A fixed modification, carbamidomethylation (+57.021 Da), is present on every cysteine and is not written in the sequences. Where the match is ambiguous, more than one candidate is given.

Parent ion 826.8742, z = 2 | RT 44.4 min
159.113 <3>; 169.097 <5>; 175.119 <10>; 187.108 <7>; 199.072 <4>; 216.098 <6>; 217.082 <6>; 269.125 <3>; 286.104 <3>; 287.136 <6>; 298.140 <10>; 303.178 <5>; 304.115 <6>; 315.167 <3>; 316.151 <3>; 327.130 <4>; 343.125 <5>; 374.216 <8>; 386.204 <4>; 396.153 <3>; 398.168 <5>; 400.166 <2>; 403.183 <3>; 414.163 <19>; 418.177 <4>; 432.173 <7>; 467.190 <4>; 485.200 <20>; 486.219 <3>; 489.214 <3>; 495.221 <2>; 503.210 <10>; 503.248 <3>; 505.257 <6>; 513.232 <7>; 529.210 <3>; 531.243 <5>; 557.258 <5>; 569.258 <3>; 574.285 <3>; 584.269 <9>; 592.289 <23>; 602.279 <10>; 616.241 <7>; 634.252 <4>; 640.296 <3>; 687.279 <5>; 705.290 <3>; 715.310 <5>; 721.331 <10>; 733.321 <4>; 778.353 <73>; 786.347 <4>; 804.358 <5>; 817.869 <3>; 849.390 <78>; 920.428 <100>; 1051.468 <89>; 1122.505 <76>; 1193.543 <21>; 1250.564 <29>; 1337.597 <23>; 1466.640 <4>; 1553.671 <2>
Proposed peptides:
1. VSESGAAMAAGESMAQR (confidence 99%)
Mods: none
Molecular formula: C64H109N21O26S2
Calculated mass: 1651.7294 Da
Precursor mass error: +2.7 ppm
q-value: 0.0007
Precursor neutral mass: 1651.734 Da
Specificity: one end was not made by the enzyme
Order taken from the database: none
Fragment annotation: {"y9": 920.428, "y10": 1051.468, "y8": 849.390, "y11": 1122.505, "y7": 778.353, "y13": 1250.564, "y14": 1337.597, "y5": 592.289, "y12": 1193.543, "b7": 602.279, "b3-H2O": 298.140, "y6": 721.331, "y1": 175.119, "b7-H2O": 584.269, "y3": 374.216, "b2": 187.108, "b6-H2O": 513.232, "SGA internal": 216.098, "SGAA internal": 287.136, "y4": 505.257, "SES internal": 304.115, "SE internal": 217.082, "b2-H2O": 169.097, "b8-H2O": 715.310, "b9": 804.358, "y2": 303.178, "b6": 531.243, "SE-H2O internal": 199.072, "y15": 1466.640, "b8": 733.321, "SMAQ internal": 418.177, "b9-H2O": 786.347, "b4": 403.183, "a7": 574.285, "a2": 159.113, "a6": 503.248, "SES-H2O internal": 286.104, "b3": 316.151, "prec-H2O++": 817.869, "y16": 1553.671}

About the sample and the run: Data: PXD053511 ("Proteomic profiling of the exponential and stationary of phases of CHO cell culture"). In terms of species, the sample is from Cricetulus griseus. The sample: strain: CHO-K1GS (non-antibody producing); material: cell pellet; medium: CD FortiCHO with 4 mM L-glutamine; treatment: cycloheximide before harvest; dose: 100 µg/ml for 5 min; time: 96 h (exponential phase). Protease: trypsin. The instrument was Orbitrap Eclipse, and the fragmentation method was HCD.